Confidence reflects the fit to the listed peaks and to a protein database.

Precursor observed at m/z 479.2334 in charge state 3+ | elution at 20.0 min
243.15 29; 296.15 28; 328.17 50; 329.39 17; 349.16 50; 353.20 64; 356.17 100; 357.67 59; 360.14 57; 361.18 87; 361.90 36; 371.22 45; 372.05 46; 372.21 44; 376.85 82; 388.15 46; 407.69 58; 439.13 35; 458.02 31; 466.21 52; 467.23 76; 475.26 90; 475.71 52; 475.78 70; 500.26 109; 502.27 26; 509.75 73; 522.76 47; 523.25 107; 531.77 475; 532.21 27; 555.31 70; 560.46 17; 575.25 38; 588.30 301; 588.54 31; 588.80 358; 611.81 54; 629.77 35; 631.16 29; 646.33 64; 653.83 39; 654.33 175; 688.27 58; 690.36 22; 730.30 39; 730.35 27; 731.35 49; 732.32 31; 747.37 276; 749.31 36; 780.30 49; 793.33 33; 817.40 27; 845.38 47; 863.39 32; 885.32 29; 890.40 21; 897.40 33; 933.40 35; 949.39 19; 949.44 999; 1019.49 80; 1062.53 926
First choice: EMILSDTEEGRR
Confidence: almost certain
Calculated mass: 1434.6773 Da | Precursor mass error: +0.7 ppm | Bonds covered: 6 of 11 | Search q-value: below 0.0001 | Protein match: Pyruvate, phosphate dikinase (ppdK, Q57EM2) | Position in protein: 590-601 | Species: Brucella abortus
Annotation:
- 646.33: y5+
- 747.37: y6+
- 949.44: y8+
- 1062.53: y9+
- 531.77: y9++
- 588.30: y10++
- 653.83: y11++
- 371.22: y3-NH3+
- 500.26: y4-NH3+
- 730.35: y6-NH3+
- 845.38: y7-NH3+
- 466.21: y8-H2O++
- 522.76: y9-H2O++
- 523.25: y9-NH3++
- 356.17: b3-H2O+
- 360.14: int TEE
- 588.80: y10++ isotope

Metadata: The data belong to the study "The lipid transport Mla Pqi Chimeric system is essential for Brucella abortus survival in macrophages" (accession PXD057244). The sample is from Brucella abortus. Cells lysed with DDM buffer and sonicated; avidin blocking; MpcA-StrepTag affinity purification on MagStrep XT beads; FASP tryptic digestion; LC-MS/MS on a timsTOF Pro. Recorded for this sample: material: cell lysate; extract: Strep-tag affinity pull-down of MpcA (MagStrep XT beads). Digested with trypsin. These spectra were measured on timsTOF Pro.